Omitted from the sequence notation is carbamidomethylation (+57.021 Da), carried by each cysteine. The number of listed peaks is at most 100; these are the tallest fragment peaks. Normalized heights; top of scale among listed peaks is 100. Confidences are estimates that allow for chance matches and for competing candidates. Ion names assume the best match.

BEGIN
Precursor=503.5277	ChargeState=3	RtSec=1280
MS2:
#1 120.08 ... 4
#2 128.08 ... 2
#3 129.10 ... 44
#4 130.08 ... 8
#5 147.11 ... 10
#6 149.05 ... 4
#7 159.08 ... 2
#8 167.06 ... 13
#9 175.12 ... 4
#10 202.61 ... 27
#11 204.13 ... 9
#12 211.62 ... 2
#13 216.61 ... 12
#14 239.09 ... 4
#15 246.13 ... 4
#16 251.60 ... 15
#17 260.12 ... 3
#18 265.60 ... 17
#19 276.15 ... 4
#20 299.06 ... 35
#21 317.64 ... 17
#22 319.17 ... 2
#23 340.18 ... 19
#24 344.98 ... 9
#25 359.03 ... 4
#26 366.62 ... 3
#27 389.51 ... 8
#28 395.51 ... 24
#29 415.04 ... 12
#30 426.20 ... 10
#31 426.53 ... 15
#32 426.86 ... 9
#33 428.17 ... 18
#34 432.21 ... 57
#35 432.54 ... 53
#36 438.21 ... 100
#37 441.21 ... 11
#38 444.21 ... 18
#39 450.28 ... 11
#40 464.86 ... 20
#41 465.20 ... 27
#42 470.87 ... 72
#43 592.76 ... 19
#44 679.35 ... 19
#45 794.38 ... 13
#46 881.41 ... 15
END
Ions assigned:
  147.11 y1
  450.28 y3
  679.35 y5
  340.18 y5(2+)
  794.38 y6
  881.41 y7
  441.21 y7(2+)
  129.10 y1-H2O
  130.08 y1-NH3
  432.21 y7-H2O(2+)
  265.60 b4-H3PO4(2+)
  366.62 b6-H3PO4(2+)
  470.87 parent-H3PO4(3+)
  120.08 Imm-F
Match: S[Phospho]RS[Phospho]HSDNDRFK
Posterior probability: 0.99
Also possible: none in contention
Modifications: phosphorylation on S1 and phosphorylation on S3
Elemental formula: C54H87N21O26P2
Error: +0.4 ppm
Explained intensity: 38%
Backbone bonds with an ion: 5 of 10
Species: Homo sapiens
Residues the ladder does not order: S1-H4, N7-D8, R9-F10

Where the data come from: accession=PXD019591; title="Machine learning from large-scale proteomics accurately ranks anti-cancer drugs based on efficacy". Species of origin: Homo sapiens. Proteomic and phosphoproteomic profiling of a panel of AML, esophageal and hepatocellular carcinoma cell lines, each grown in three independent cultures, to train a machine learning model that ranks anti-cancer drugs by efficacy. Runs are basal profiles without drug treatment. Conditions of this sample: material: cancer cell line. Digestion enzyme: trypsin. MS instrument: Q Exactive Plus.